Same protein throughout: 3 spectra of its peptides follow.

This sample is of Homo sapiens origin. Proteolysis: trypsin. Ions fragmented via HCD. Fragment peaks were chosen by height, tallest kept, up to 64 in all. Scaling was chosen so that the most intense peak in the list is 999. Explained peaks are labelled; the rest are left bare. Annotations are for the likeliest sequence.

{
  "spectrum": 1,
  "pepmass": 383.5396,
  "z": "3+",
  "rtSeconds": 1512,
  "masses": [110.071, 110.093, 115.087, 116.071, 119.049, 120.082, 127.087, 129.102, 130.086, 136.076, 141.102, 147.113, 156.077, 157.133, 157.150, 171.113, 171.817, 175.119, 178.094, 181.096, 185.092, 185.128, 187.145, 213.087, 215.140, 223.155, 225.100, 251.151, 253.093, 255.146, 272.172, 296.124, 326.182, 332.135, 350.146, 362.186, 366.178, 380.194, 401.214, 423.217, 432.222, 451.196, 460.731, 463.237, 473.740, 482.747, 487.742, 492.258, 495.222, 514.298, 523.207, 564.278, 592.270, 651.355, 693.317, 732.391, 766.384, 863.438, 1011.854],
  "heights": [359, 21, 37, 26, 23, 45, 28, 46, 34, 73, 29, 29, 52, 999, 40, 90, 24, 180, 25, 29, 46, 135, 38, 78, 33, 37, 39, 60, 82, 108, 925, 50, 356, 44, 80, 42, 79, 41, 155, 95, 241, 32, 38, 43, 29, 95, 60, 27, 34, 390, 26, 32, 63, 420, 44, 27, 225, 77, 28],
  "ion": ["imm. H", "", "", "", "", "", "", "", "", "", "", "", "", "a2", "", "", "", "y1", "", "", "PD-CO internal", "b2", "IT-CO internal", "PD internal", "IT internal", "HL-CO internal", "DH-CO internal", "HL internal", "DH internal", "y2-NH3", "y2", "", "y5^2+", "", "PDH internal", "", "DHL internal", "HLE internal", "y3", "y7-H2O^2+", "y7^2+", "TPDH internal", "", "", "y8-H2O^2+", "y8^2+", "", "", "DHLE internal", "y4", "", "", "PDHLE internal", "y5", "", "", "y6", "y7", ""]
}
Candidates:
* AITPDHLEPR (confidence 99%)

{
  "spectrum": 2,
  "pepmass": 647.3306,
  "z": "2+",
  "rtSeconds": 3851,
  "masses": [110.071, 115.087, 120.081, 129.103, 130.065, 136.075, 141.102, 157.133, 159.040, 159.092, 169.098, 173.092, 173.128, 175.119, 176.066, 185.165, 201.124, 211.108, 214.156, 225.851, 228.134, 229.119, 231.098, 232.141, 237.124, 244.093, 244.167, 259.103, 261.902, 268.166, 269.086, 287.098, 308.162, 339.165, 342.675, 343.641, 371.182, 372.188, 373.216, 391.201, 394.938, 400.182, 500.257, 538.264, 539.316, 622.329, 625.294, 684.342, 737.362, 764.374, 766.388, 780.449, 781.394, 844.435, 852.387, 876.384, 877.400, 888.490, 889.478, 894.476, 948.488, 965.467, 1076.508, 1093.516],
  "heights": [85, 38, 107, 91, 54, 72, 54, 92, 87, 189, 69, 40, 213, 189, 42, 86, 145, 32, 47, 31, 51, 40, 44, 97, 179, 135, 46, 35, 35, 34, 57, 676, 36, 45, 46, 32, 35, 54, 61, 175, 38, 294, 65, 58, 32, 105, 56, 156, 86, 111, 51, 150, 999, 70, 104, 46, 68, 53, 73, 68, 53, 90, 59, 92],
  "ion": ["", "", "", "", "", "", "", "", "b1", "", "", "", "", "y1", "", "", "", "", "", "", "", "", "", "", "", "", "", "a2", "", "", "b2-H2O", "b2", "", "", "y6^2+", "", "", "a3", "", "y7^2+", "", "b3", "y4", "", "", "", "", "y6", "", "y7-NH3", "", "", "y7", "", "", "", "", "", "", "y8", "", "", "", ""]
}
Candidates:
* (carb)-DQLLPPSPNNR (confidence 90%)

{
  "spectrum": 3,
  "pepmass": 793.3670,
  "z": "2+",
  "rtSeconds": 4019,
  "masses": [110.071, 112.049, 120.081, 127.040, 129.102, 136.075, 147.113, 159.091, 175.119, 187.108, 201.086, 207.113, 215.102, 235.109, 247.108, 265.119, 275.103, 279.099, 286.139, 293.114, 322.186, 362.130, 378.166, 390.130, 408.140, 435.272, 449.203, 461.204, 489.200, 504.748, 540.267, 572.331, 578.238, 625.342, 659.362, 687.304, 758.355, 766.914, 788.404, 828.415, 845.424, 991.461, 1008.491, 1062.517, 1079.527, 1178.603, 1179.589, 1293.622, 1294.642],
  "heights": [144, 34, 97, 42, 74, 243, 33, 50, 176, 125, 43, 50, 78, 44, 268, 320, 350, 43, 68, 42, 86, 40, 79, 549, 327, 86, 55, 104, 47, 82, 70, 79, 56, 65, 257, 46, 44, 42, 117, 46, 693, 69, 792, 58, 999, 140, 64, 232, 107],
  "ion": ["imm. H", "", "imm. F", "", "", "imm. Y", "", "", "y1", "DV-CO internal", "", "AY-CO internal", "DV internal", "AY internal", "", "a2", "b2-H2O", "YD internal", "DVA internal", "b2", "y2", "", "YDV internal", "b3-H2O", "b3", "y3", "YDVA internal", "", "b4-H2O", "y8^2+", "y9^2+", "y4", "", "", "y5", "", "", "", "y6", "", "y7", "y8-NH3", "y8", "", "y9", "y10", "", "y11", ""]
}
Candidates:
* EYDVAYGESHLFR (confidence 99%)

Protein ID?
Collagen alpha-1(VI) chain (COL6A1, P12109).

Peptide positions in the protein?
AITPDHLEPR (190-199), DQLLPPSPNNR (712-722), EYDVAYGESHLFR (993-1005).

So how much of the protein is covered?
They cover 3% of the protein, 34 of its 1028 residues.